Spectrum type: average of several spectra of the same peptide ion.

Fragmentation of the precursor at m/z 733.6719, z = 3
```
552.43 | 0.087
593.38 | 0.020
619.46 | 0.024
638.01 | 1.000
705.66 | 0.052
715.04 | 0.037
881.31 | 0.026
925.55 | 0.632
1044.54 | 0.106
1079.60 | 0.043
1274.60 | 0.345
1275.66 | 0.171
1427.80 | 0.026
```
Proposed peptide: (itraq8)-C(cam)SPYIPGYGQHC(cam)QDGR - 0.90
Modified residues: an iTRAQ 8-plex tag on the N-terminus, carbamidomethylation on C1 and carbamidomethylation on C12
Theoretical neutral mass: 2197.9940 Da
Bond coverage: 4 of 15
From protein: Beta-D-glucopyranosyl abscisate beta-glucosidase (BGLU18, Q9SE50)
Protein positions: 226-241
Residues whose order the peaks leave open: C1-S2, P3-I5, P6-G7, Y8-Q10, H11-R16
Assigned peaks: 552.43 = b2 | 638.01 = y11^2+ | 705.66 = b10-18^2+ | 925.55 = b5 | 1079.60 = b7 | 1274.60 = y11 | 1275.66 = y11 iso1 | 1427.80 = b10

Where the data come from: Source species: Arabidopsis thaliana. Precursors were fragmented using CID. Fragment tolerance: 0.5 m/z.